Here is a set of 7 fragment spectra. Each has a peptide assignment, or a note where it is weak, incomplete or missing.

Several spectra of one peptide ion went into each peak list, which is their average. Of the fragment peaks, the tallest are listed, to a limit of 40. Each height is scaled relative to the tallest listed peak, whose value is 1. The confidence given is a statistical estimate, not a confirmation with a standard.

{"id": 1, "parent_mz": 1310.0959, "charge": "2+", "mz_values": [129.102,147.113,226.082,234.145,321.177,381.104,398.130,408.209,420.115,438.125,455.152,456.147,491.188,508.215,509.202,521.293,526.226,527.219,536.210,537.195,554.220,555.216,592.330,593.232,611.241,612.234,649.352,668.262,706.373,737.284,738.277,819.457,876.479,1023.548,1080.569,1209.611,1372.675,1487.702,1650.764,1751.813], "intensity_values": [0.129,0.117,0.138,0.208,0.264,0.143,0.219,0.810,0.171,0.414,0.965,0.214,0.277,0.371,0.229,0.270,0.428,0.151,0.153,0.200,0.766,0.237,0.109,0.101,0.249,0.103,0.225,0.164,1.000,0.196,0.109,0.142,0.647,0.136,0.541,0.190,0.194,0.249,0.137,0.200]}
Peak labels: 147.113 -> y_1 | 234.145 -> y_2 | 321.177 -> y_3 | 408.209 -> y_4 | 521.293 -> y_5 | 592.330 -> y_6 | 649.352 -> y_7 | 706.373 -> y_8 | 819.457 -> y_9 | 876.479 -> y_10 | 1023.548 -> y_11 | 1080.569 -> y_12 | 1209.611 -> y_13 | 1372.675 -> y_14 | 1487.702 -> y_15 | 1650.764 -> y_16 | 1751.813 -> y_17 | 226.082 -> b_2 | 398.130 -> b_4 | 455.152 -> b_5 | 554.220 -> b_6 | 611.241 -> b_7 | 668.262 -> b_8 | 129.102 -> y_1-18 | 381.104 -> b_4-17 | 438.125 -> b_5-17 | 536.210 -> b_6-18 | 537.195 -> b_6-17 | 593.232 -> b_7-18 | 737.284 -> b_9-18 | 526.226 -> a_6 | 555.216 -> b_6 isotope | 612.234 -> b_7 isotope | 738.277 -> b_9-18 isotope
Top hit: Q(-17.03)NGDGVGGSITYDYEGFGIGGAISSSK
Match probability: 0.99
Formula: C113H167N29O43
Calculated mass: 2618.1773 Da
Stretches of unproven order: Q1-N2, G3-D4, S9-I10

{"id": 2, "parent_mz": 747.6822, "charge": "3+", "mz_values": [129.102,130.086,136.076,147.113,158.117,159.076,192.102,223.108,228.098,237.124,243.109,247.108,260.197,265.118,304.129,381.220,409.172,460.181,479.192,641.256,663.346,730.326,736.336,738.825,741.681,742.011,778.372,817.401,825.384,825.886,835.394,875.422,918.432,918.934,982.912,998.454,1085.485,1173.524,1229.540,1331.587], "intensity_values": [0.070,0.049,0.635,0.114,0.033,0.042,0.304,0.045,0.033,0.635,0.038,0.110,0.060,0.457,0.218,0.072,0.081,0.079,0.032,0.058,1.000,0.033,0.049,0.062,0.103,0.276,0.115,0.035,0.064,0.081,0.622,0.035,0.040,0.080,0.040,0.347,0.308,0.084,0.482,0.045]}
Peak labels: 147.113 -> y_1 | 260.197 -> y_2 | 825.384 -> y_14(2+) | 918.432 -> y_16(2+) | 243.109 -> b_2 | 129.102 -> y_1-18 | 130.086 -> y_1-17 | 982.912 -> b_17-17(2+) | 741.681 -> parent-18(3+) | 742.011 -> parent-17(3+) | 409.172 -> internal-YGTS | 136.076 -> Y immonium | 825.886 -> y_14(2+) isotope | 918.934 -> y_16(2+) isotope
Top hit: QNYSVSHNGRWDYGTSELK
Match probability: 0.90
Formula: C97H141N29O33
Calculated mass: 2240.0247 Da
Stretches of unproven order: Q1-N2, S4-V5, S6-E17

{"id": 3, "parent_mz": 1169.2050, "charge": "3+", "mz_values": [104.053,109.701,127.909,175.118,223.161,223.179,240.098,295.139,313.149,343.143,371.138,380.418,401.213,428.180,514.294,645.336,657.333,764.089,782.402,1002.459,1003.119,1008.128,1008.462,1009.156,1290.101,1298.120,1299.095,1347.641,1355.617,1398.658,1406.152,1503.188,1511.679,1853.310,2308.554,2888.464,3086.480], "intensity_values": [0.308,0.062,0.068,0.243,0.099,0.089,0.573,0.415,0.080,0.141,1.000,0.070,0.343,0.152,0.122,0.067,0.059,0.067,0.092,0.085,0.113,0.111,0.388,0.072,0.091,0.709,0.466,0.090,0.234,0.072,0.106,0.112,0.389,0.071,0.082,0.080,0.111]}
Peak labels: 175.118 -> y_1 | 401.213 -> y_3 | 514.294 -> y_4 | 645.336 -> y_5 | 782.402 -> y_6 | 1298.120 -> y_23(2+) | 1355.617 -> y_24(2+) | 1406.152 -> y_25(2+) | 1511.679 -> y_27(2+) | 240.098 -> b_2 | 371.138 -> b_3 | 1503.188 -> y_27-17(2+) | 343.143 -> a_3 | 295.139 -> internal-PNT-18 | 313.149 -> internal-PNT | 428.180 -> internal-PNTN(+0.98) | 104.053 -> M immonium
Top hit: Q(-17.03)QMLPNTN(+0.98)GGMLNSNRNPDSSLNQQHMLPER
Match probability: 0.85
Formula: C142H229N47O51S3
Calculated mass: 3504.5933 Da
Stretches of unproven order: Q1-Q2, P5-N6, G9-Q25, P29-E30

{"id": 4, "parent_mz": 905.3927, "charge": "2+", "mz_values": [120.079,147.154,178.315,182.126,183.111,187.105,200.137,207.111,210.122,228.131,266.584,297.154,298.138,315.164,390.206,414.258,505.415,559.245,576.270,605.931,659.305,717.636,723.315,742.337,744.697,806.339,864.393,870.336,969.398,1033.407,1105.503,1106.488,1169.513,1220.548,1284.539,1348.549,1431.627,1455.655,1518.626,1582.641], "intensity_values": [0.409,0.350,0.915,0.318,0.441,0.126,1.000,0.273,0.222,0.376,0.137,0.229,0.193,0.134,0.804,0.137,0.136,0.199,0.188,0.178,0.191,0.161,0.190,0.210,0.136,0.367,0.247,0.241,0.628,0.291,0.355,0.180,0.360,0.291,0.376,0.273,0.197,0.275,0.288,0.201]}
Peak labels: 390.206 -> y_4 | 576.270 -> y_6 | 723.315 -> y_7 | 870.336 -> y_8 | 1033.407 -> y_9 | 1348.549 -> y_12 | 1582.641 -> y_14 | 228.131 -> b_2 | 315.164 -> b_3 | 659.305 -> y_7-64 | 806.339 -> y_8-64 | 969.398 -> y_9-64 | 1169.513 -> y_11-64 | 1284.539 -> y_12-64 | 1431.627 -> y_13-64 | 1518.626 -> y_14-64 | 210.122 -> b_2-18 | 297.154 -> b_3-18 | 298.138 -> b_3-17 | 559.245 -> b_5-18 | 200.137 -> a_2 | 187.105 -> internal-VS | 120.079 -> F immonium
Top hit: QVSFN(+0.98)SIYM(+15.99)M(+15.99)ADSGAR
Match probability: 0.99
Formula: C75H116N20O28S2
Calculated mass: 1808.7709 Da
Stretches of unproven order: Q1-V2, N5-I7, A11-D12, S13-R16

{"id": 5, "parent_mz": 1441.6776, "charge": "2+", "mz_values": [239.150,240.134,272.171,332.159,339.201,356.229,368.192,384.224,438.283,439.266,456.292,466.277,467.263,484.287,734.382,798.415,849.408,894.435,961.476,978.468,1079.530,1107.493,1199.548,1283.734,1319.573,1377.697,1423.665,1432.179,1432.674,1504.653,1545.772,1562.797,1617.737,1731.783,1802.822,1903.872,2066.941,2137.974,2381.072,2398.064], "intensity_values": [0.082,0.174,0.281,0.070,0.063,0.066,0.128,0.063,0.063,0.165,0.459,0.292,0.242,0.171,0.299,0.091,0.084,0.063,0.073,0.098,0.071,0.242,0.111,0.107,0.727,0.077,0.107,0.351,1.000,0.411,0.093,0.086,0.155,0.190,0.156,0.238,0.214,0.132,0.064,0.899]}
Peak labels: 272.171 -> y_2 | 456.292 -> y_4 | 734.382 -> y_6 | 849.408 -> y_7 | 1107.493 -> y_9 | 1319.573 -> y_11 | 1504.653 -> y_13 | 1617.737 -> y_14 | 1731.783 -> y_15 | 1802.822 -> y_16 | 1903.872 -> y_17 | 2066.941 -> y_18 | 2137.974 -> y_19 | 2398.064 -> y_21 | 1199.548 -> y_21(2+) | 438.283 -> y_4-18 | 439.266 -> y_4-17 | 2381.072 -> y_21-17 | 240.134 -> b_2-18 | 368.192 -> b_4-18 | 467.263 -> b_5-18 | 798.415 -> b_8-18 | 961.476 -> b_9-18 | 1545.772 -> b_15-18 | 1432.674 -> parent-18(2+) | 332.159 -> internal-PYA | 356.229 -> internal-KGAV
Top hit: Q(+0.98)KGAVPYAYTANLGQPDEEDYDAIPR
Match probability: 0.95
Alternative assignments: QKGAVPYAYTAN(+0.98)LGQPDEEDYDAIPR (prob. 0.05)
These differ only in where the modification sits.
Formula: C127H188N32O45
Calculated mass: 2881.3406 Da
Stretches of unproven order: Q1-V5, P6-Y7, G14-Q15, P16-D17, Y21-D22, A23-I24, P25-R26

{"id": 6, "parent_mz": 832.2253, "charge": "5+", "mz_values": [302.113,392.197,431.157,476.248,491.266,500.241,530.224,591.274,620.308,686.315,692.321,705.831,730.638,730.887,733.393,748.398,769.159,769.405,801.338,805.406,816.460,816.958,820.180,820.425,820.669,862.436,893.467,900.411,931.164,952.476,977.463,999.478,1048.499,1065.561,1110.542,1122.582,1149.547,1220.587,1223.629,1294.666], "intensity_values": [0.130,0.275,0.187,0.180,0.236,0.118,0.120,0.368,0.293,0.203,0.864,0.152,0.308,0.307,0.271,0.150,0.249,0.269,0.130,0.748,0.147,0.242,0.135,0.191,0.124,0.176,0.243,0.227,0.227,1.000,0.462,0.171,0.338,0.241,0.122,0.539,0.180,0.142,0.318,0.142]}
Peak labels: 392.197 -> y_4 | 491.266 -> y_5 | 620.308 -> y_6 | 733.393 -> y_7 | 862.436 -> y_8 | 977.463 -> y_9 | 1048.499 -> y_10 | 1149.547 -> y_11 | 1220.587 -> y_12 | 816.460 -> b_15-18(2+) | 816.958 -> b_15-17(2+)
Top hit: QPLEVVRDKLAAITDWTAEN(+0.98)VHHAIQATADELEVGMGK
Match probability: 0.60

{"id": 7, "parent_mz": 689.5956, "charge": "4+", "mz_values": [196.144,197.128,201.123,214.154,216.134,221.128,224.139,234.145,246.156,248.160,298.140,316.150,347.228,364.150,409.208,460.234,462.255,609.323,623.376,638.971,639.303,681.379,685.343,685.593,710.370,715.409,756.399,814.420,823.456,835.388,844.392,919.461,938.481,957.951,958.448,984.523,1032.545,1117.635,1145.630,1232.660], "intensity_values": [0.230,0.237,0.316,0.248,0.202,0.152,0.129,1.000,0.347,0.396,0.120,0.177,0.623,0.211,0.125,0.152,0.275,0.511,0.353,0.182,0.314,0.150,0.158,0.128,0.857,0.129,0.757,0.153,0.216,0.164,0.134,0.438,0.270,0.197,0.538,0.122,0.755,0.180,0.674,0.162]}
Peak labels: 248.160 -> y_2 | 347.228 -> y_3 | 462.255 -> y_4 | 609.323 -> y_5 | 710.370 -> y_6 | 823.456 -> y_7 | 938.481 -> y_8 | 224.139 -> b_2-18 | 844.392 -> b_14-17(2+) | 957.951 -> b_16-18(2+) | 958.448 -> b_16-17(2+) | 214.154 -> a_2 | 685.343 -> parent-17(4+) | 298.140 -> internal-DVT-18 | 316.150 -> internal-DVT | 364.150 -> internal-TFD | 685.593 -> parent-17(4+) isotope
Top hit: QLTTMKEEHYRADTLDITFDVTK
Match probability: 0.90
Formula: C120H191N31O41S
Calculated mass: 2754.3534 Da
Stretches of unproven order: Q1-L15, T22-K23

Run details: Origin (species): Escherichia coli. Fragmentation technique: HCD.